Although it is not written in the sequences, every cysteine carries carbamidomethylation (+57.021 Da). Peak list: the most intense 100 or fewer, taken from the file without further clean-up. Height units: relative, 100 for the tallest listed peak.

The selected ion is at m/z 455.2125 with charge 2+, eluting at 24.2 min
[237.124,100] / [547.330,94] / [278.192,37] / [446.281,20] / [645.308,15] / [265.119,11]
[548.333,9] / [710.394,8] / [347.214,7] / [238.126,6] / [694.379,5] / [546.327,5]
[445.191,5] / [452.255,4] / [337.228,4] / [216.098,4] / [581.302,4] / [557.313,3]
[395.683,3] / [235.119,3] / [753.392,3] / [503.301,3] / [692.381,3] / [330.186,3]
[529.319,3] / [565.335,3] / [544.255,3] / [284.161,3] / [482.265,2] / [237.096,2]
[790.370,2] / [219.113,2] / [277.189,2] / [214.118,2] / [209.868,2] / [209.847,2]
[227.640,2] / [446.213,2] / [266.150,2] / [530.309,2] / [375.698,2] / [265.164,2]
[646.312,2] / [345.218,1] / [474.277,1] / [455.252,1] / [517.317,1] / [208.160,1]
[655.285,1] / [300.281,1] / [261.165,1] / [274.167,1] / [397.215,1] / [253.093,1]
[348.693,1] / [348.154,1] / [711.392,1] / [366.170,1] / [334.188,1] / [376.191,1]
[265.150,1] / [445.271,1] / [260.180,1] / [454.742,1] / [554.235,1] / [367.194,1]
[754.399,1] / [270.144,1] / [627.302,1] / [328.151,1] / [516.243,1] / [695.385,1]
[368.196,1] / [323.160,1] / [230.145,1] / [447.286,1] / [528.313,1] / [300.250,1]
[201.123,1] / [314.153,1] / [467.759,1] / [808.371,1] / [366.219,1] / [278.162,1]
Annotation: 278.192 [y2 +PR(+6.02)] | 445.191 [y3 +S(+79.97)] | 544.255 [y4 +V] | 645.308 [y5 +T] | 323.160 [y5++] | 808.371 [y6 +Y] | 265.119 [b2 +TY] | 366.170 [b3 +T] | 260.180 [y2-H2O] | 261.165 [y2-NH3] | 347.214 [y3-H3PO4] | 446.281 [y4-H3PO4] | 547.330 [y5-H3PO4] | 627.302 [y5-H2O] | 274.167 [y5-H3PO4++] | 314.153 [y5-H2O++] | 710.394 [y6-H3PO4] | 395.683 [y6-H2O++] | 348.154 [b3-H2O] | 237.124 [a2] | 446.213 [precursor-H2O++] | 201.123 [int TV] | 238.126 [a2 iso1] | 447.286 [y4-H3PO4 iso1] | 548.333 [y5-H3PO4 iso1] | 646.312 [y5 iso1] | 711.392 [y6-H3PO4 iso1]
Putative IDs:
* TYTVS(+79.97)PR(+6.02)	firm
Modifications: phosphorylation on S5 and a heavy SILAC label on R7 | Molecular formula: C30[13C]6H59N10O15P | Theoretical neutral mass: 908.4100 Da | Precursor error: +0.5 ppm | Matched intensity: 76% | Bond coverage: 5 of 6 | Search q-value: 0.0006 | Species: Homo sapiens | Residues the ladder does not order: P6-R7

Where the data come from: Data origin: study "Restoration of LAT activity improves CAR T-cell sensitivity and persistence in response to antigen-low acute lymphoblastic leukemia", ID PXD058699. Biological source: Homo sapiens. The sample: strain: Jurkat (CD22BBz CAR clone) co-incubated with NALM6; material: cells; time: 15 min co-incubation; extract: phosphopeptides (TiO2 and Fe-NTA enrichment); fraction: high pH fraction 5. Digestion of the proteins employed trypsin. The peptide ions were fragmented by HCD; the mass spectrometer was Q Exactive HF-X.